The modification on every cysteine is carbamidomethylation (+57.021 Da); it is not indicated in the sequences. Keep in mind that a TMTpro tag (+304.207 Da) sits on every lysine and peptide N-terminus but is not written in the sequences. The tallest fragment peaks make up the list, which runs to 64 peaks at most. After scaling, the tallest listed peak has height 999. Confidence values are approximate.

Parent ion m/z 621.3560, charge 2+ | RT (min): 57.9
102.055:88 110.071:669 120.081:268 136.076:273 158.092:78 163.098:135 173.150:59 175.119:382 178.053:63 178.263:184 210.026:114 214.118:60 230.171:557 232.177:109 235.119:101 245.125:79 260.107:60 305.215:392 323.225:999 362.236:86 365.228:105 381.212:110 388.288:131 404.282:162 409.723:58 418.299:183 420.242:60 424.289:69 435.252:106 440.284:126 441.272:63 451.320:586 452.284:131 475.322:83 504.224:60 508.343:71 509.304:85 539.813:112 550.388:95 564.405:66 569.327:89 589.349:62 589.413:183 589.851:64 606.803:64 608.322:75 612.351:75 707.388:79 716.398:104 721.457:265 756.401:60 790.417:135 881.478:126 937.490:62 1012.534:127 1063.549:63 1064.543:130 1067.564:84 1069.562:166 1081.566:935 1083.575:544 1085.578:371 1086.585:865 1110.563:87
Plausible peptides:
1) FGLVCVSR (probable, 90%)
Modifications: only the fixed ones | Calculated mass: 1240.6923 Da | Share of listed intensity explained: 17% | Source protein: Nicotinamide/nicotinic acid mononucleotide adenylyltransferase 3 (Nmnat3, Q99JR6) | Position in protein: 159-166 | Protein's organism: Mus musculus
Interpreted peaks: Imm-F 120.081 | y(1)-NH3 158.092 | y(1) 175.119 | y(2)-NH3 245.125 | tag ion 305.215 | a(1) 424.289 | b(1) 452.284 | y(4)-NH3 504.224 | b(2) 509.304 | parent-H2O++ 612.351 | b(4) 721.457 | y(7) 790.417

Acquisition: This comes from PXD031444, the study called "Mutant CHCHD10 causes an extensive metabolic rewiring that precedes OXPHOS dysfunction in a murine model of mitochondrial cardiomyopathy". Source species: Mus musculus. Sample details: material: heart. Peptides were produced with trypsin as the protease. Mass spectrometer Orbitrap Fusion Lumos, fragmentation HCD.